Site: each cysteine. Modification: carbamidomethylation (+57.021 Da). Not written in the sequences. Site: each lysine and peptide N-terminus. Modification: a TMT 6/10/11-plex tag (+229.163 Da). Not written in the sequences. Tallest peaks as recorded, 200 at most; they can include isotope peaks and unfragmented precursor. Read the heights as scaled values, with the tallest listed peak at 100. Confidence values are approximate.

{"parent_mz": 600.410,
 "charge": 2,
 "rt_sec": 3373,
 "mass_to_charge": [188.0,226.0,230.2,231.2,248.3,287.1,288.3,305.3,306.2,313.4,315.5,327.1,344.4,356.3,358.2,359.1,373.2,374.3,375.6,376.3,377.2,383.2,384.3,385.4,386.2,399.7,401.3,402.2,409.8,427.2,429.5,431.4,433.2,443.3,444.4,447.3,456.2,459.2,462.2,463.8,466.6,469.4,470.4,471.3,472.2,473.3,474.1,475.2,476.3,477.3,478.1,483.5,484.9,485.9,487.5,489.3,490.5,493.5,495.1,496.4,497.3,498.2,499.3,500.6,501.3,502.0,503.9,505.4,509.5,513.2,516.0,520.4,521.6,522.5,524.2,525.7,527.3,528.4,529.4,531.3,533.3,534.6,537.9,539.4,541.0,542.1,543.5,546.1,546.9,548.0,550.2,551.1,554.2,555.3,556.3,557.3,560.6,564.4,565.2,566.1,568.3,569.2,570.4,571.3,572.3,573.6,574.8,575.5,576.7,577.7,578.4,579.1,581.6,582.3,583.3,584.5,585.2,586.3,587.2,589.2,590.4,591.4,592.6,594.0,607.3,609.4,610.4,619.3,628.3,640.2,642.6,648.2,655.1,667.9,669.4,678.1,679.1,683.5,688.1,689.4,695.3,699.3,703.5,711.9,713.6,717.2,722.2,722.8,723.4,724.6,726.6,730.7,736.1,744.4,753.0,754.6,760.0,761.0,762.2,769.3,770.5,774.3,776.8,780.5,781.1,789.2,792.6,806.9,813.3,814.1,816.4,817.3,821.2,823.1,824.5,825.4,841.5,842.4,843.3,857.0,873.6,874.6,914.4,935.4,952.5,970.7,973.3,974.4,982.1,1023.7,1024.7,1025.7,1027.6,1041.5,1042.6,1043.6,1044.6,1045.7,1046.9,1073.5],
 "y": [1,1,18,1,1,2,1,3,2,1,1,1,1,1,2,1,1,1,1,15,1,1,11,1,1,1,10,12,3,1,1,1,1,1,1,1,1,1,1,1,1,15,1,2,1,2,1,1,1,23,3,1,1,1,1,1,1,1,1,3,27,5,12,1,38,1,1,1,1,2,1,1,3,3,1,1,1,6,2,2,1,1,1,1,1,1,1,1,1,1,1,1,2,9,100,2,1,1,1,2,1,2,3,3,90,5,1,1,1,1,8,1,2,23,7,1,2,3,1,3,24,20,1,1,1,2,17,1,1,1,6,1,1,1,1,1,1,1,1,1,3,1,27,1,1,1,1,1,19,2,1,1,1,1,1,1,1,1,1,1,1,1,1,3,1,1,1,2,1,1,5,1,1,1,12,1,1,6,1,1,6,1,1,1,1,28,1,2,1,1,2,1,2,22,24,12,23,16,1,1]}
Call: PGLLLTK
ID confidence: very high
Lower-ranked matches: none in contention
Modified residues: only the fixed ones | Elemental formula: C51[13C]8H104N10[15N]2O13 | Calculated monoisotopic mass: 1198.8055 Da | Explained intensity: 33% | Backbone bonds with an ion: 6 of 6 | Organism: Mus musculus | Measured neutral mass: 1198.805 Da | Residues whose order the peaks leave open: none
Assigned peaks: 376.3 is y1 +K, 477.3 is y2 +T, 590.4 is y3 +L, 703.5 is y4 +L, 873.6 is y6 +GL, 384.3 is b2 +PG, 497.3 is b3 +L, 610.4 is b4 +L, 723.4 is b5 +L, 824.5 is b6 +T, 572.3 is y3-H2O, 469.4 is a3, 377.2 is y1+i, 385.4 is b2+i, 498.2 is b3+i, 724.6 is b5+i, 825.4 is b6+i, 874.6 is y6+i

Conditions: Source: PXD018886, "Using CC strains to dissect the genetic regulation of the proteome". The material is from Mus musculus. Recorded for this sample: material: liver; strain: Collaborative Cross inbred strains (mixed); mixed: 10 Collaborative Cross mice of both sexes plus pooled reference channel. The protease used was trypsin. Recorded with CID fragmentation (instrument: Orbitrap Fusion Lumos). Fragment m/z values are accurate only to about 0.5.